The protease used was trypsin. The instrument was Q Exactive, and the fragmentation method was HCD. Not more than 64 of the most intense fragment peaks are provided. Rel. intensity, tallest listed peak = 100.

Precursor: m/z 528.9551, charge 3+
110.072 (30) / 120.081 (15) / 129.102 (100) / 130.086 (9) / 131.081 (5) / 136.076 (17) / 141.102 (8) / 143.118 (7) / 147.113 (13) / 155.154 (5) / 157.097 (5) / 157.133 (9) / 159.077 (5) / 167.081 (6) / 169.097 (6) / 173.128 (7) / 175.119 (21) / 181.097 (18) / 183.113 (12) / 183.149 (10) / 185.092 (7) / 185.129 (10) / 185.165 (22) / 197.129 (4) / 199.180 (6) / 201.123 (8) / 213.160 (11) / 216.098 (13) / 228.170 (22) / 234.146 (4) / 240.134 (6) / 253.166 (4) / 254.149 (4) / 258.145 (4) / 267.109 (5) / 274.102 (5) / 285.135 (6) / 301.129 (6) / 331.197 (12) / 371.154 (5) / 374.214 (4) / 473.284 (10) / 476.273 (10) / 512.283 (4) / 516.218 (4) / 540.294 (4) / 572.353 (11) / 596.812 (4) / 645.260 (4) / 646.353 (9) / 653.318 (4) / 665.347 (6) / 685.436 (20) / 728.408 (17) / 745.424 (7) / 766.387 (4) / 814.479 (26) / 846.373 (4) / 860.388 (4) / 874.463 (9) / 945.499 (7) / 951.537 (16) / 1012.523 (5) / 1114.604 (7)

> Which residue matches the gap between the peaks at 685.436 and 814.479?
The gap comes to 129.043. The residue that fits is glutamate (E), residue mass 129.043.

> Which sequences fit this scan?
(cam)-VVSQYHELVVQAR [90%]

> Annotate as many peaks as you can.
129.102	a1
110.072	immonium H
814.479	y7
185.165	internal LV-CO
228.170	a2
175.119	y1
685.436	y6
136.076	immonium Y
951.537	y8
216.098	internal SQ
213.160	internal LV
572.353	y5
473.284	y4
476.273	y8 2+
1114.604	y9
665.347	y11 2+
301.129	internal YH
157.097	b1
267.109	internal HE
374.214	y3
516.218	internal SQYH

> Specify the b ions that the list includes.
b1.